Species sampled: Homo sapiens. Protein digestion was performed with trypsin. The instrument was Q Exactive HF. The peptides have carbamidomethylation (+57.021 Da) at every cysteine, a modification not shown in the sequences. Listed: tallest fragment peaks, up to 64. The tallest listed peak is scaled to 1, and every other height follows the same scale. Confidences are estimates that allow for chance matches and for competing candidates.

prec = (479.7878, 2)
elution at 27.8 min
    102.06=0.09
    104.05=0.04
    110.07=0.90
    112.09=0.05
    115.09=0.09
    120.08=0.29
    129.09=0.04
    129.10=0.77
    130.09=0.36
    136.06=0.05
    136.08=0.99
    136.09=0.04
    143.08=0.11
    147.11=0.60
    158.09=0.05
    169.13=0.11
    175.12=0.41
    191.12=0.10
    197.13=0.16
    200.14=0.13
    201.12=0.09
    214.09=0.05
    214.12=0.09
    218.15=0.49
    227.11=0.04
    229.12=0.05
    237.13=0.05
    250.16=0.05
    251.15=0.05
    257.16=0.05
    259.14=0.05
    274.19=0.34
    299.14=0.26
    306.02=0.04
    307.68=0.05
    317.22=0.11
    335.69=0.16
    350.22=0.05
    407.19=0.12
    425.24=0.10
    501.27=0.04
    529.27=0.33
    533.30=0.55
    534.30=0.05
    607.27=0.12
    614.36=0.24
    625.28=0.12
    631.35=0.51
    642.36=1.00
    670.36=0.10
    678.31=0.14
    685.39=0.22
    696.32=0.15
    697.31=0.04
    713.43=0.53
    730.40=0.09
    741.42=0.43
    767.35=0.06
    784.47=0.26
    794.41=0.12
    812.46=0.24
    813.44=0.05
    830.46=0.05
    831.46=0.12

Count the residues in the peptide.
9 residues.

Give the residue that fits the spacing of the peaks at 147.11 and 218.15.
The residue mass of alanine (A) is 71.04, which matches the gap of 71.04.

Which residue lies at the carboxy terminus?
That is lysine (K).

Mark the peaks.
m/z 147.11: y1 +K
m/z 218.15: y2 +A
m/z 317.22: y3 +V
m/z 529.27: b5
m/z 642.36: b6 +L
m/z 741.42: b7 +V
m/z 812.46: b8 +A
m/z 129.10: y1-H2O
m/z 130.09: y1-NH3
m/z 200.14: y2-H2O
m/z 201.12: y2-NH3
m/z 227.11: b2-NH3
m/z 501.27: a5
m/z 614.36: a6
m/z 713.43: a7
m/z 112.09: R-NH3 immonium

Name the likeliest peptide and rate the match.
SRDGLLVAK
Match probability: 99%

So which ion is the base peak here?
That's b6 at m/z 642.36, in other words the first 6 residues (SRDGLL), charge 1+.

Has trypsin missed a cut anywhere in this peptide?
n = 1; after R2.